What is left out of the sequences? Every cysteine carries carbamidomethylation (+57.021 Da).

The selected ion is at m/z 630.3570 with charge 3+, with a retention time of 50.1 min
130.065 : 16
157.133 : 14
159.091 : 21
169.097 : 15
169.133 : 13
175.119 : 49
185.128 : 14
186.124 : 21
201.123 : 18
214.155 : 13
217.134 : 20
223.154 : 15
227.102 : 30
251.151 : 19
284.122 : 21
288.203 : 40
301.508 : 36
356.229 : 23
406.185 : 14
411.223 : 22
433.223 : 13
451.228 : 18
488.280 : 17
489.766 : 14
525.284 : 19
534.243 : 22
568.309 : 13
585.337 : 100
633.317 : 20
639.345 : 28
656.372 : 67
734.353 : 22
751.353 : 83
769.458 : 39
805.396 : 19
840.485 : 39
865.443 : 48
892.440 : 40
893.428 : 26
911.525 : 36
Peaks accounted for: y1 +R 175.119, y2 +L 288.203, y4 +AE 488.280, y5 +P 585.337, y6 +A 656.372, y7 +L 769.458, y8 +A 840.485, y9 +A 911.525, b4 356.229, b7 +PAD 639.345, b9 +PE 865.443, b9++ 433.223, b10++ +L 489.766, b11++ +A 525.284, y5-NH3 568.309, internal LA-CO 157.133, internal PA 169.097, internal LA 185.128, internal GK 186.124, internal PE 227.102, internal PAD 284.122, internal PELA 411.223
Rank 1: AGKVPADPELAALAPAELR, probability 99%
Molecular formula: C84H141N23O26
Calculated monoisotopic mass: 1888.0418 Da
Error: +3.9 ppm
Share of listed intensity explained: 61%
Neutral mass: 1888.049 Da
Residues the ladder does not order: A1-V4, P5-D7, P8-E9, A16-E17

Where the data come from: The sample was taken from Streptomyces peucetius subsp. caesius. Enzyme: trypsin. The instrument in this experiment was Q Exactive HF; ions were fragmented by HCD.